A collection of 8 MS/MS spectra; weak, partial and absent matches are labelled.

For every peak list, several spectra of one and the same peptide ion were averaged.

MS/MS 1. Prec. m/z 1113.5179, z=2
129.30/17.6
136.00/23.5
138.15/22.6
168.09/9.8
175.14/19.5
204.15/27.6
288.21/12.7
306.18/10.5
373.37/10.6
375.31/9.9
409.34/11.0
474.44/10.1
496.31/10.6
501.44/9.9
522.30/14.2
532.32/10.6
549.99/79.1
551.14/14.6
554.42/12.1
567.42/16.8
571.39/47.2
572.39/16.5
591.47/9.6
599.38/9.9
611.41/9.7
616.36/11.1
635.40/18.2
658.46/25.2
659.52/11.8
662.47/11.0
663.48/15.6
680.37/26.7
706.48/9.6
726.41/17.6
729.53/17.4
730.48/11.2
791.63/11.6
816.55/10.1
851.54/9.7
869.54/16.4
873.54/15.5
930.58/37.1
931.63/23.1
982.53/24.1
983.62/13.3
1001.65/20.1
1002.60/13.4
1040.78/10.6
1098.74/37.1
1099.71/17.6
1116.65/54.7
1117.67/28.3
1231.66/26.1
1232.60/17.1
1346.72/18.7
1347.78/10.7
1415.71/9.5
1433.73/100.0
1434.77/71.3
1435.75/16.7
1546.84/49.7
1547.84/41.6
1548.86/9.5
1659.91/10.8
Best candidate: ASM(ox)FNLISDDWGGSASPWIR
Est. probability: 99%
Bond coverage: 15 of 19
Peaks accounted for:
129.30/17.6 <none>
136.00/23.5 <none>
138.15/22.6 <none>
168.09/9.8 <none>
175.14/19.5 <y1>
204.15/27.6 <none>
288.21/12.7 <b3-H2O or y2>
306.18/10.5 <b3>
373.37/10.6 <none>
375.31/9.9 <none>
409.34/11.0 <none>
474.44/10.1 <y3>
496.31/10.6 <none>
501.44/9.9 <none>
522.30/14.2 <none>
532.32/10.6 <none>
549.99/79.1 <y10-H2O^2>
551.14/14.6 <none>
554.42/12.1 <y4-NH3>
567.42/16.8 <b5>
571.39/47.2 <y4>
572.39/16.5 <y4 M+1>
591.47/9.6 <none>
599.38/9.9 <none>
611.41/9.7 <none>
616.36/11.1 <y11^2>
635.40/18.2 <none>
658.46/25.2 <y5>
659.52/11.8 <y5 M+1>
662.47/11.0 <b6-H2O>
663.48/15.6 <b6-NH3>
680.37/26.7 <b6>
706.48/9.6 <none>
726.41/17.6 <none>
729.53/17.4 <y6>
730.48/11.2 <none>
791.63/11.6 <none>
816.55/10.1 <y7>
851.54/9.7 <none>
869.54/16.4 <none>
873.54/15.5 <y8>
930.58/37.1 <y9>
931.63/23.1 <y9 M+1>
982.53/24.1 <none>
983.62/13.3 <none>
1001.65/20.1 <none>
1002.60/13.4 <none>
1040.78/10.6 <none>
1098.74/37.1 <none>
1099.71/17.6 <none>
1116.65/54.7 <y10>
1117.67/28.3 <y10 M+1>
1231.66/26.1 <y11>
1232.60/17.1 <y11 M+1>
1346.72/18.7 <y12>
1347.78/10.7 <y12 M+1>
1415.71/9.5 <y13-H2O>
1433.73/100.0 <y13>
1434.77/71.3 <y13 M+1>
1435.75/16.7 <none>
1546.84/49.7 <y14>
1547.84/41.6 <y14 M+1>
1548.86/9.5 <none>
1659.91/10.8 <y15>

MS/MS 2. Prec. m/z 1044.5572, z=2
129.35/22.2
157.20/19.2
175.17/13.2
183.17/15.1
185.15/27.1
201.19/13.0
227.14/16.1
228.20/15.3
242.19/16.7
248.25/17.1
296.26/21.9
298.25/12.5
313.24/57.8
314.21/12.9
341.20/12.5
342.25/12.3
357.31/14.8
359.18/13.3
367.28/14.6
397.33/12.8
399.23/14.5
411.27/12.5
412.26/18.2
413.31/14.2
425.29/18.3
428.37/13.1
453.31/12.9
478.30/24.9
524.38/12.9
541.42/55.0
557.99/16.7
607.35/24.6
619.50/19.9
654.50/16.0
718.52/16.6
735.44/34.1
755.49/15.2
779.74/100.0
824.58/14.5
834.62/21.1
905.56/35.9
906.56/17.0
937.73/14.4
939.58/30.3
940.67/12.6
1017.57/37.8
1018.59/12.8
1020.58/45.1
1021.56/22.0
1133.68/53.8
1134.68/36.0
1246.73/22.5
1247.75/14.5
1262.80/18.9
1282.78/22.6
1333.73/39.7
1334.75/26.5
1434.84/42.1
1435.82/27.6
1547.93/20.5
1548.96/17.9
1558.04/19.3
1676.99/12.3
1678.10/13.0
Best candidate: ALQVELTSLLDAVQETETK
Est. probability: 99%
Bond coverage: 15 of 18
Peaks accounted for:
129.35/22.2 <none>
157.20/19.2 <a2>
175.17/13.2 <none>
183.17/15.1 <none>
185.15/27.1 <b2>
201.19/13.0 <none>
227.14/16.1 <none>
228.20/15.3 <none>
242.19/16.7 <none>
248.25/17.1 <y2>
296.26/21.9 <b3-NH3>
298.25/12.5 <none>
313.24/57.8 <b3>
314.21/12.9 <none>
341.20/12.5 <none>
342.25/12.3 <none>
357.31/14.8 <none>
359.18/13.3 <y3-H2O>
367.28/14.6 <none>
397.33/12.8 <none>
399.23/14.5 <none>
411.27/12.5 <none>
412.26/18.2 <b4>
413.31/14.2 <none>
425.29/18.3 <none>
428.37/13.1 <none>
453.31/12.9 <none>
478.30/24.9 <y4>
524.38/12.9 <b5-NH3>
541.42/55.0 <b5>
557.99/16.7 <none>
607.35/24.6 <y5>
619.50/19.9 <none>
654.50/16.0 <b6>
718.52/16.6 <none>
735.44/34.1 <y6>
755.49/15.2 <b7>
779.74/100.0 <none>
824.58/14.5 <b8-H2O>
834.62/21.1 <y7>
905.56/35.9 <y8>
906.56/17.0 <y8 M+1>
937.73/14.4 <none>
939.58/30.3 <none>
940.67/12.6 <none>
1017.57/37.8 <none>
1018.59/12.8 <none>
1020.58/45.1 <y9>
1021.56/22.0 <y9 M+1>
1133.68/53.8 <y10>
1134.68/36.0 <y10 M+1>
1246.73/22.5 <y11>
1247.75/14.5 <y11 M+1>
1262.80/18.9 <none>
1282.78/22.6 <none>
1333.73/39.7 <y12>
1334.75/26.5 <y12 M+1>
1434.84/42.1 <y13>
1435.82/27.6 <y13 M+1>
1547.93/20.5 <y14>
1548.96/17.9 <y14 M+1>
1558.04/19.3 <none>
1676.99/12.3 <y15>
1678.10/13.0 <y15 M+1>

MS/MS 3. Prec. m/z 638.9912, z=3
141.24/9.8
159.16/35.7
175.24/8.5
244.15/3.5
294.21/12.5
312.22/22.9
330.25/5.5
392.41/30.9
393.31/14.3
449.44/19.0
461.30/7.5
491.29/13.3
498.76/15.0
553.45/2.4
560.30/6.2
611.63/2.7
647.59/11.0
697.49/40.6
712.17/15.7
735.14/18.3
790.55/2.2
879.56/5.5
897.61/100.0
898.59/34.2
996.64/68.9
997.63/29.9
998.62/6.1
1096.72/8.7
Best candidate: ELSVEDM(ox)VVLSGAHTVGR
Est. probability: 90%
Bond coverage: 5 of 17
Peaks accounted for:
141.24/9.8 <none>
159.16/35.7 <none>
175.24/8.5 <y1>
244.15/3.5 <none>
294.21/12.5 <y9-H2O^3 or y9-NH3^3>
312.22/22.9 <b3-H2O>
330.25/5.5 <b3>
392.41/30.9 <none>
393.31/14.3 <none>
449.44/19.0 <y9^2>
461.30/7.5 <none>
491.29/13.3 <none>
498.76/15.0 <y10^2>
553.45/2.4 <none>
560.30/6.2 <none>
611.63/2.7 <none>
647.59/11.0 <none>
697.49/40.6 <y7>
712.17/15.7 <none>
735.14/18.3 <y14-H2O^2>
790.55/2.2 <none>
879.56/5.5 <y9-H2O>
897.61/100.0 <y9>
898.59/34.2 <y9 M+1>
996.64/68.9 <y10>
997.63/29.9 <y10 M+1>
998.62/6.1 <none>
1096.72/8.7 <none>

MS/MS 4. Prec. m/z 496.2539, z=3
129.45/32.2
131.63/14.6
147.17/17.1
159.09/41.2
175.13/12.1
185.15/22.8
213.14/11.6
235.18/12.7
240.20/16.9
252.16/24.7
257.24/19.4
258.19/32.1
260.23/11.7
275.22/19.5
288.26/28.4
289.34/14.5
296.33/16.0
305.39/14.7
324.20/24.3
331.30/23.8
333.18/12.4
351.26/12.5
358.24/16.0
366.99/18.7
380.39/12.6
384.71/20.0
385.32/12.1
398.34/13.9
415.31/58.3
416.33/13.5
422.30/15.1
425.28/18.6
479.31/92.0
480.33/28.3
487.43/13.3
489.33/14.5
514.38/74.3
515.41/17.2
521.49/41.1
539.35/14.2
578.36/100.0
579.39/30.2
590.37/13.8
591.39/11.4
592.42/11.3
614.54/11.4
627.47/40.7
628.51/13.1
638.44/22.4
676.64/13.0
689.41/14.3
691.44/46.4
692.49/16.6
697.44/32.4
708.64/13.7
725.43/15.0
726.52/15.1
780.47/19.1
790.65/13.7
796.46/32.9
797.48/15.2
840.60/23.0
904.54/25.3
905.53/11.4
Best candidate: ASTWHNVLVGM(ox)QK
Est. probability: 99%
Bond coverage: 11 of 12
Peaks accounted for:
129.45/32.2 <none>
131.63/14.6 <none>
147.17/17.1 <y1>
159.09/41.2 <none>
175.13/12.1 <none>
185.15/22.8 <none>
213.14/11.6 <none>
235.18/12.7 <none>
240.20/16.9 <y4^2>
252.16/24.7 <none>
257.24/19.4 <y2-H2O>
258.19/32.1 <y2-NH3>
260.23/11.7 <b3>
275.22/19.5 <y2>
288.26/28.4 <none>
289.34/14.5 <none>
296.33/16.0 <none>
305.39/14.7 <none>
324.20/24.3 <none>
331.30/23.8 <none>
333.18/12.4 <none>
351.26/12.5 <none>
358.24/16.0 <none>
366.99/18.7 <none>
380.39/12.6 <none>
384.71/20.0 <none>
385.32/12.1 <none>
398.34/13.9 <none>
415.31/58.3 <none>
416.33/13.5 <none>
422.30/15.1 <y3>
425.28/18.6 <none>
479.31/92.0 <y4>
480.33/28.3 <y4 M+1>
487.43/13.3 <none>
489.33/14.5 <none>
514.38/74.3 <none>
515.41/17.2 <none>
521.49/41.1 <y9^2>
539.35/14.2 <none>
578.36/100.0 <y5>
579.39/30.2 <y5 M+1>
590.37/13.8 <none>
591.39/11.4 <none>
592.42/11.3 <none>
614.54/11.4 <y10^2>
627.47/40.7 <none>
628.51/13.1 <none>
638.44/22.4 <none>
676.64/13.0 <none>
689.41/14.3 <none>
691.44/46.4 <y6>
692.49/16.6 <y6 M+1>
697.44/32.4 <b6>
708.64/13.7 <y12^2>
725.43/15.0 <none>
726.52/15.1 <none>
780.47/19.1 <none>
790.65/13.7 <y7>
796.46/32.9 <b7>
797.48/15.2 <b7 M+1>
840.60/23.0 <none>
904.54/25.3 <y8>
905.53/11.4 <y8 M+1>

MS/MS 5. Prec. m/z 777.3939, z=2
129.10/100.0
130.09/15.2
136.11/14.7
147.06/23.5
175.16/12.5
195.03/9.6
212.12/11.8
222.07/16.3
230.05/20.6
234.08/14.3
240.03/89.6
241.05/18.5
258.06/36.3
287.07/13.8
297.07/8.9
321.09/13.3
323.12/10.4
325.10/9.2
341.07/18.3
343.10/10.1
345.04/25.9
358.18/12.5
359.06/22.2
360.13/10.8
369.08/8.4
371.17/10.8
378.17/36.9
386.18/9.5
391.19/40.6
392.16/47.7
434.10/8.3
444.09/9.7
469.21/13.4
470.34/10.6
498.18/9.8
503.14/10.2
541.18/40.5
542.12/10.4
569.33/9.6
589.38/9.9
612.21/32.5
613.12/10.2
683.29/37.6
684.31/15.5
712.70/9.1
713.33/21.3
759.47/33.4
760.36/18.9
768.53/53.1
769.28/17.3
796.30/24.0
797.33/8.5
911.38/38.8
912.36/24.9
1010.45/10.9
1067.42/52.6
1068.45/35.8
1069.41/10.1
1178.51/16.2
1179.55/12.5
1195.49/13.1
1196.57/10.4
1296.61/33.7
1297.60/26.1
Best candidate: EKTQGVDIAAYGSSK
Est. probability: 99%
Bond coverage: 13 of 14
Peaks accounted for:
129.10/100.0 <y1-H2O>
130.09/15.2 <none>
136.11/14.7 <immonium Y>
147.06/23.5 <y1>
175.16/12.5 <none>
195.03/9.6 <none>
212.12/11.8 <none>
222.07/16.3 <none>
230.05/20.6 <a2>
234.08/14.3 <y2>
240.03/89.6 <b2-H2O>
241.05/18.5 <none>
258.06/36.3 <b2>
287.07/13.8 <none>
297.07/8.9 <none>
321.09/13.3 <y3>
323.12/10.4 <none>
325.10/9.2 <none>
341.07/18.3 <b3-H2O>
343.10/10.1 <none>
345.04/25.9 <none>
358.18/12.5 <none>
359.06/22.2 <b3>
360.13/10.8 <none>
369.08/8.4 <none>
371.17/10.8 <none>
378.17/36.9 <y4>
386.18/9.5 <none>
391.19/40.6 <none>
392.16/47.7 <none>
434.10/8.3 <none>
444.09/9.7 <none>
469.21/13.4 <b4-H2O>
470.34/10.6 <none>
498.18/9.8 <none>
503.14/10.2 <none>
541.18/40.5 <y5>
542.12/10.4 <y5 M+1>
569.33/9.6 <none>
589.38/9.9 <none>
612.21/32.5 <y6>
613.12/10.2 <y6 M+1>
683.29/37.6 <y7>
684.31/15.5 <y7 M+1>
712.70/9.1 <none>
713.33/21.3 <none>
759.47/33.4 <none>
760.36/18.9 <none>
768.53/53.1 <p-H2O^2>
769.28/17.3 <none>
796.30/24.0 <y8>
797.33/8.5 <y8 M+1>
911.38/38.8 <y9>
912.36/24.9 <y9 M+1>
1010.45/10.9 <y10>
1067.42/52.6 <y11>
1068.45/35.8 <y11 M+1>
1069.41/10.1 <none>
1178.51/16.2 <y12-NH3>
1179.55/12.5 <y12-NH3 M+1>
1195.49/13.1 <y12>
1196.57/10.4 <y12 M+1>
1296.61/33.7 <y13>
1297.60/26.1 <y13 M+1>

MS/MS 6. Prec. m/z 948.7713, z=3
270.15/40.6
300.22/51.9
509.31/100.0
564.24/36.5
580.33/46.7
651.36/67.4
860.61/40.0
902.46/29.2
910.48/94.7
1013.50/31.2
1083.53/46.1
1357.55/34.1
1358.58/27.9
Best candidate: AALAGEDKDVDAFLADC(cam)TASGDAAYGAAK
Est. probability: 60%
Not ruled out: none of these, 40%
Peaks accounted for:
270.15/40.6 <none>
300.22/51.9 <none>
509.31/100.0 <y5>
564.24/36.5 <none>
580.33/46.7 <y6>
651.36/67.4 <y7>
860.61/40.0 <none>
902.46/29.2 <none>
910.48/94.7 <y10>
1013.50/31.2 <none>
1083.53/46.1 <none>
1357.55/34.1 <y14>
1358.58/27.9 <y14 M+1>

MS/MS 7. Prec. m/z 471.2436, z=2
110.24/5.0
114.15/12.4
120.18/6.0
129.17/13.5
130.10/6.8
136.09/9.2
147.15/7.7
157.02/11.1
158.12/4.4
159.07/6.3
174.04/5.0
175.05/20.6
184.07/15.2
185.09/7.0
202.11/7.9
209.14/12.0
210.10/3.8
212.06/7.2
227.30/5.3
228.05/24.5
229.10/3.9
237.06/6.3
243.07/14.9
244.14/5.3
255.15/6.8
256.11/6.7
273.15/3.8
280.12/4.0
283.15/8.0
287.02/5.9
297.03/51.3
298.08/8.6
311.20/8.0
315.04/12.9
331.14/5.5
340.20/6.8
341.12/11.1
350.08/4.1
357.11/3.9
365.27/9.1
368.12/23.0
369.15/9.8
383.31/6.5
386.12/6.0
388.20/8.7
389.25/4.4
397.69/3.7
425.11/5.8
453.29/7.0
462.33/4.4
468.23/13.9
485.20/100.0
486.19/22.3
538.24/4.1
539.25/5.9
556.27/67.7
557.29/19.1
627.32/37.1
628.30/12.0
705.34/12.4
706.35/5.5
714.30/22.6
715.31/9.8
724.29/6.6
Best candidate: (ac)-ANSAAPGGVR
Est. probability: 99%
Bond coverage: 8 of 9
Peaks accounted for:
110.24/5.0 <none>
114.15/12.4 <b1>
120.18/6.0 <none>
129.17/13.5 <none>
130.10/6.8 <none>
136.09/9.2 <none>
147.15/7.7 <none>
157.02/11.1 <y1-H2O>
158.12/4.4 <none>
159.07/6.3 <none>
174.04/5.0 <none>
175.05/20.6 <y1>
184.07/15.2 <none>
185.09/7.0 <none>
202.11/7.9 <none>
209.14/12.0 <none>
210.10/3.8 <none>
212.06/7.2 <none>
227.30/5.3 <none>
228.05/24.5 <b2>
229.10/3.9 <none>
237.06/6.3 <none>
243.07/14.9 <y5^2>
244.14/5.3 <none>
255.15/6.8 <none>
256.11/6.7 <none>
273.15/3.8 <none>
280.12/4.0 <none>
283.15/8.0 <none>
287.02/5.9 <a3>
297.03/51.3 <b3-H2O>
298.08/8.6 <none>
311.20/8.0 <none>
315.04/12.9 <b3>
331.14/5.5 <y3>
340.20/6.8 <none>
341.12/11.1 <none>
350.08/4.1 <none>
357.11/3.9 <none>
365.27/9.1 <none>
368.12/23.0 <b4-H2O>
369.15/9.8 <none>
383.31/6.5 <none>
386.12/6.0 <b4>
388.20/8.7 <y4>
389.25/4.4 <none>
397.69/3.7 <none>
425.11/5.8 <none>
453.29/7.0 <none>
462.33/4.4 <none>
468.23/13.9 <y5-NH3>
485.20/100.0 <y5>
486.19/22.3 <y5 M+1>
538.24/4.1 <y6-H2O>
539.25/5.9 <y6-NH3>
556.27/67.7 <y6>
557.29/19.1 <y6 M+1>
627.32/37.1 <y7>
628.30/12.0 <y7 M+1>
705.34/12.4 <none>
706.35/5.5 <none>
714.30/22.6 <y8>
715.31/9.8 <y8 M+1>
724.29/6.6 <none>

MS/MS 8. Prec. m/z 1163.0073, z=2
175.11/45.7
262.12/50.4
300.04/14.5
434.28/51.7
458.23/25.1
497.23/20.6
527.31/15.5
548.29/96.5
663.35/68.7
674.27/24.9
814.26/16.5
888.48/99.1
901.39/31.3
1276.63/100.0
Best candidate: ESETGTSASSISNEGPQDNATSR
Est. probability: 90%
Bond coverage: 6 of 22
Peaks accounted for:
175.11/45.7 <y1>
262.12/50.4 <y2>
300.04/14.5 <none>
434.28/51.7 <y4>
458.23/25.1 <none>
497.23/20.6 <none>
527.31/15.5 <none>
548.29/96.5 <y5>
663.35/68.7 <y6>
674.27/24.9 <b7-H2O>
814.26/16.5 <none>
888.48/99.1 <y8>
901.39/31.3 <none>
1276.63/100.0 <none>

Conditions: The biological source of the sample is Zea mays. Fragmentation | HCD. Expect fragment mass errors of up to 0.5 m/z.